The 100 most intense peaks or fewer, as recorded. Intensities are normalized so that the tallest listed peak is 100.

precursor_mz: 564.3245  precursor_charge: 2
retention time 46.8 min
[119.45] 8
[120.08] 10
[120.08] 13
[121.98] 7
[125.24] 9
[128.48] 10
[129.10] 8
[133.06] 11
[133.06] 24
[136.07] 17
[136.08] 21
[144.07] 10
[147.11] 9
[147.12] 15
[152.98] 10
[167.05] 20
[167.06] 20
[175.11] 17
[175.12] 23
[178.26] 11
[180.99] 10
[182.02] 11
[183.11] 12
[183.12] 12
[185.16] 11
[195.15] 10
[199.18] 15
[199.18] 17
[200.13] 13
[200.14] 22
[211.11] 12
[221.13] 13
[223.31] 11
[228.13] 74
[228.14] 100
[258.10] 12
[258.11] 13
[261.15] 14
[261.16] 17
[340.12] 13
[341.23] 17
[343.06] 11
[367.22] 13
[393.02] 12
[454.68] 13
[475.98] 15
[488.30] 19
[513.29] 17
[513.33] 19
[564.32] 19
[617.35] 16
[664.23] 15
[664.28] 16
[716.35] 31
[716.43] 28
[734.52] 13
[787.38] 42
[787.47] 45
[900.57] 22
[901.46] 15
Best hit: LNIAVEQVNK
Probability correct: 99%
Other candidates: none close
PTMs: none; Theoretical neutral mass: 1126.6346 Da; Share of listed intensity explained: 31%; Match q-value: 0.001; Protein match: Potassium-transporting ATPase alpha chain 2 (ATP12A, P54707); Location: 663-672; Measured neutral mass: 1126.634 Da; Residues the ladder does not order: L1-N2, Q7-V8
Fragment ions: 147.12 [y1], 261.16 [y2], 488.30 [y4], 617.35 [y5], 716.35 [y6], 787.47 [y7], 900.57 [y8], 228.14 [b2], 341.23 [b3], 129.10 [y1-H2O], 211.11 [b2-NH3], 200.14 [a2], 901.46 [y8 M+1]

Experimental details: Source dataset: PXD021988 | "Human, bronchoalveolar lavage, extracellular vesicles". The sample derives from Homo sapiens. The sample: material: bronchoalveolar lavage fluid; extract: large extracellular vesicles; clinical group: lung cancer. Peptides were generated by digestion with trypsin. The measurements were made on Orbitrap Fusion Lumos. Fragment tolerance: 0.5 m/z.